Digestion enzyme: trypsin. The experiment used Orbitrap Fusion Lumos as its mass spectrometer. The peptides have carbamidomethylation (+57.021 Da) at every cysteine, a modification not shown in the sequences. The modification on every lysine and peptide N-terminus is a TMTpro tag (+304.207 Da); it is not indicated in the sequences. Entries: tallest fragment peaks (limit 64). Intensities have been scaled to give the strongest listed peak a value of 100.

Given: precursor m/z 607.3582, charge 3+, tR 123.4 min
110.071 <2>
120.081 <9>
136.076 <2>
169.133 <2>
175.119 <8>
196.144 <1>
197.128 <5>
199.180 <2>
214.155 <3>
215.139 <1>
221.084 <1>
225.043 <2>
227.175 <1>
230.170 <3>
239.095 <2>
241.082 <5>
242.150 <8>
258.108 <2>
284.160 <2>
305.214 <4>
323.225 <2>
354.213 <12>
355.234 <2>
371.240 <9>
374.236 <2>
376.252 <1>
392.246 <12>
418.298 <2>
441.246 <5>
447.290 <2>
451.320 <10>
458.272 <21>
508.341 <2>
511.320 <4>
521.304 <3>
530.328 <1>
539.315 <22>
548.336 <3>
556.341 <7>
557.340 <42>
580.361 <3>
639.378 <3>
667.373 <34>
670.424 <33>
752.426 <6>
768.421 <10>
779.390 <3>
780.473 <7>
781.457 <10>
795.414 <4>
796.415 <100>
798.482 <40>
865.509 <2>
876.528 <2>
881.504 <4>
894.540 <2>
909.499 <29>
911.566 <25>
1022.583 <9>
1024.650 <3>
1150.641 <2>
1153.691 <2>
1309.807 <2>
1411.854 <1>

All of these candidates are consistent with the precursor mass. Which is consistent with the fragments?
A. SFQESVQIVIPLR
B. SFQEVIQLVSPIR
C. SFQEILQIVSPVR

C

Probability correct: 0.99
Peak labels: 796.42 [b4], 557.34 [y5], 798.48 [y7], 667.37 [b3], 670.42 [y6], 909.50 [b5], 911.57 [y8], 539.32 [b2], 458.27 [y4], 392.25 [b1], 354.21 [y3-NH3], 781.46 [y7-NH3], 768.42 [a4], 120.08 [imm F], 371.24 [y3], 1022.58 [b6], 175.12 [y1], 242.15 [internal LQ], 780.47 [y7-H2O], 441.25 [y4-NH3], 197.13 [internal PV], 881.50 [a5], 305.21 [cleaved tag], 511.32 [a2], 214.16 [internal LQ-CO], 521.30 [b2-H2O], 639.38 [a3], 1024.65 [y9], 779.39 [b4-NH3], 1150.64 [b7], 894.54 [y8-NH3], 1153.69 [y10], 355.23 [internal ILQ], 169.13 [internal PV-CO], 258.11 [internal QE], 199.18 [internal IL-CO], 284.16 [internal VSP], 227.18 [internal IL]